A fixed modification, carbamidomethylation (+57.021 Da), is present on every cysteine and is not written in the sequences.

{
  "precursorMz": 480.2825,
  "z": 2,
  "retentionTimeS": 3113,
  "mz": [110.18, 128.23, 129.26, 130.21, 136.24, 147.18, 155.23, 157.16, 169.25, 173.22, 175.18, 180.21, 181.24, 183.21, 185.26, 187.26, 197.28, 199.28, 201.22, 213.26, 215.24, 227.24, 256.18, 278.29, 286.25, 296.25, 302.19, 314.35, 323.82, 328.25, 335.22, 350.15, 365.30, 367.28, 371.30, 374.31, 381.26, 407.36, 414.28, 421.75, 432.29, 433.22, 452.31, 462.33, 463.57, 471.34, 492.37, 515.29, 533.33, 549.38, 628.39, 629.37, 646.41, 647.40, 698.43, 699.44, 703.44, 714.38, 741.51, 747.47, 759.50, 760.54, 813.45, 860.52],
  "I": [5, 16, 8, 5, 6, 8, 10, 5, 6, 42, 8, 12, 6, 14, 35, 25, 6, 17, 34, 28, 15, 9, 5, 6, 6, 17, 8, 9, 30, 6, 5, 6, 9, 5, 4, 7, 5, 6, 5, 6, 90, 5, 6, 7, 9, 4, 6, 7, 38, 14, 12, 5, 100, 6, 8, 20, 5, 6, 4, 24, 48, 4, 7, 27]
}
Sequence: VTILTPGMK
How sure: 0.65
Competing matches: VTLLTPGMK, 0.30
Observed mass: 958.550 Da
Assigned peaks, assuming the first: y1 (147.18) | y2 (278.29) | y3 (335.22) | y4 (432.29) | y5 (533.33) | y6 (646.41) | y6^2+ (323.82) | y7 (759.50) | y8 (860.52) | b2 (201.22) | b3 (314.35) | b8 (813.45) | y4-H2O (414.28) | y5-H2O (515.29) | y6-H2O (628.39) | y7-H2O (741.51) | b2-H2O (183.21) | b3-H2O (296.25) | a2 (173.22) | a3 (286.25) | precursor-H2O^2+ (471.34) | y4 iso1 (433.22) | y6 iso1 (647.40) | y7 iso1 (760.54)

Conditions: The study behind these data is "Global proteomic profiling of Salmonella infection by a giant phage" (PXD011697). Proteins were subjected to digestion with trypsin. The data come from Orbitrap Fusion Lumos. MS2 resolution: low (0.5 m/z tolerance).